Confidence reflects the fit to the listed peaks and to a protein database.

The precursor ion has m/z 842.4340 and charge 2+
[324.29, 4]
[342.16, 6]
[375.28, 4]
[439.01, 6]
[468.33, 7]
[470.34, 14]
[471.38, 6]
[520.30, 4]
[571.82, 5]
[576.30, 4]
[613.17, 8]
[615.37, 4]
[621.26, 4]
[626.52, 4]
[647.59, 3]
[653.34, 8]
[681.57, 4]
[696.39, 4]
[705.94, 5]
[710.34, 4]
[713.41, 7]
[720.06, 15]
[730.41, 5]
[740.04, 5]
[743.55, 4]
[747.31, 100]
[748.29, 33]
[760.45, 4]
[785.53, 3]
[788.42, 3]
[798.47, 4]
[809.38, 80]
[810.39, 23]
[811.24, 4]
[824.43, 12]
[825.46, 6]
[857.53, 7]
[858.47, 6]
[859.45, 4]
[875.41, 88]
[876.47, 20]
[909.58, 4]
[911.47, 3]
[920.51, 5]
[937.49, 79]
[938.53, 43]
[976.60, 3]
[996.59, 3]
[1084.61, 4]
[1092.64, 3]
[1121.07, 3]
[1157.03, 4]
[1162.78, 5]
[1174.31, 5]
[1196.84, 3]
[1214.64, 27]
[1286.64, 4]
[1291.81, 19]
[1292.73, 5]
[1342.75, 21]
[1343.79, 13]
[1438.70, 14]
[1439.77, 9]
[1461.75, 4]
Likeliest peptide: ELVQPEIQPQEFLN, probability 0.99
Elemental formula: C76H118N18O25
Matched intensity: 76%
Bond coverage: 7 of 13
From protein: Caprin family member 2 (Caprin2, A0ABK0M449)
Taxon: Rattus norvegicus
Neutral mass: 1682.853 Da
Residues the ladder does not order: E1-V3, P5-E6, P9-E11, L13-N14
Marked peaks: 747.31 y6, 875.41 y7, 809.38 b7, 937.49 b8, 938.53 b8 isotope, 748.29 y6 isotope, 1214.64 y10, 810.39 b7 isotope, 1342.75 y11, 876.47 y7 isotope, 1291.81 b11, 470.34 b4, 1438.70 b12, 1343.79 y11 isotope, 1439.77 b12 isotope, 342.16 b3, 471.38 b4 isotope, 1292.73 b11 isotope, 920.51 b8-NH3, 730.41 y6-NH3, 375.28 y3-H2O, 324.29 b3-H2O, 696.39 b6, 909.58 a8

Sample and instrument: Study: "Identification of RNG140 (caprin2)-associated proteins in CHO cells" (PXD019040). Species of origin: Rattus norvegicus. Anti-GFP agarose immunoprecipitation from cell lysates, PBS washes, SDS-PAGE with Coomassie staining, excision of gel slices, in-gel trypsin digestion, LC-MS/MS on an LTQ Orbitrap Elite. Conditions of this sample: strain: CHO; material: cells; genotype: stable expression of RNG140-GFP; treatment: anti-GFP immunoprecipitation; extract: immunoprecipitate, in-gel trypsin digest. Digestion: trypsin. Note that the instrument was LTQ Orbitrap Elite. Fragment tolerance: 0.5 m/z.